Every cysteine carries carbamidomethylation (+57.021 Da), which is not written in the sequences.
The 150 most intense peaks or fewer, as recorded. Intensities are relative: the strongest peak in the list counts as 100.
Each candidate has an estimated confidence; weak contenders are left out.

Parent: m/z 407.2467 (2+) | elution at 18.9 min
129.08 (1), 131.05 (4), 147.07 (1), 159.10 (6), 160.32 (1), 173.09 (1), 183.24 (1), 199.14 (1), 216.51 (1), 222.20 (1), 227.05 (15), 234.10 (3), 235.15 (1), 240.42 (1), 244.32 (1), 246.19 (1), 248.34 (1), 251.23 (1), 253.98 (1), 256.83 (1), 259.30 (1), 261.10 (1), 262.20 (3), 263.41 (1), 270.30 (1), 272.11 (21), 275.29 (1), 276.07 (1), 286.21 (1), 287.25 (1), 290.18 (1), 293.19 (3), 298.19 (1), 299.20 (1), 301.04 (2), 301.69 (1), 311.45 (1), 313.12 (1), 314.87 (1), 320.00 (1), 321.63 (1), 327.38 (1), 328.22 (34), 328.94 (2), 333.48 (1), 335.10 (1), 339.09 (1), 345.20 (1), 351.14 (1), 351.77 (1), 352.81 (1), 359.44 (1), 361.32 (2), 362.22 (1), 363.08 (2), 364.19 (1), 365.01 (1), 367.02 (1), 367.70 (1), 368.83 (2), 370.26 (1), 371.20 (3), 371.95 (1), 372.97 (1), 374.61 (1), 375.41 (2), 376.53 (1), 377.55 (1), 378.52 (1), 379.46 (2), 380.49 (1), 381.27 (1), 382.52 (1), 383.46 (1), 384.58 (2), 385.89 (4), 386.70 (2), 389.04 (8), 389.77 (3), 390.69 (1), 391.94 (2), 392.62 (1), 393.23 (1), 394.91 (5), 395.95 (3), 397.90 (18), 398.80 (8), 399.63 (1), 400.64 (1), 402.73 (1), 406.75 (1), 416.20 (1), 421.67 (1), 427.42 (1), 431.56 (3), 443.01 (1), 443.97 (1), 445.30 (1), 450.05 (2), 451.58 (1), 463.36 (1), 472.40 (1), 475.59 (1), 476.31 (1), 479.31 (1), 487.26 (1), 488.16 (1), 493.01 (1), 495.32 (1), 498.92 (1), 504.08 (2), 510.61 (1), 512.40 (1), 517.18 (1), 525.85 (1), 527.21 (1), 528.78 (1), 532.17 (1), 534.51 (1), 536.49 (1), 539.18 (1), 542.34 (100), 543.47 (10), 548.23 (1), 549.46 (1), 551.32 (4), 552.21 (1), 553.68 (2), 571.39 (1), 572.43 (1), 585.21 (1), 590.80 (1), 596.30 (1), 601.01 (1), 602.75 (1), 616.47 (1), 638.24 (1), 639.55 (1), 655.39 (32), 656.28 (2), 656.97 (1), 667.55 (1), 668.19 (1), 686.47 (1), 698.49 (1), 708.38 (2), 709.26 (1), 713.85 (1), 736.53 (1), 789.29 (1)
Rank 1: SALPAVQK (confidence 0.99)
PTMs: none | Monoisotopic mass: 812.4756 Da | Bond coverage: 2 of 7 | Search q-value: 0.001 | Observed mass: 812.479 Da | Residues the ladder does not order: S1-A2, P4-K8
Explained peaks: 131.05 -> a(2), 159.10 -> b(2), 272.11 -> b(3), 328.22 -> y(6)++, 397.90 -> parent-H2O++, 542.34 -> y(5), 543.47 -> y(5) iso1, 655.39 -> y(6), 656.28 -> y(6) iso1

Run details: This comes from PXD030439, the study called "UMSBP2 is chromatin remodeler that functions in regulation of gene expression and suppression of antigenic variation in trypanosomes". The material is from Trypanosoma brucei. The sample: material: cell lysate; treatment: affinity pull-down with TbUMSBP2 bait; extract: high-salt eluate, SDS-PAGE gel band, tryptic digest. The protease used was trypsin. Measured on LTQ Orbitrap (CID). The fragment scans are low resolution (about ±0.5 m/z).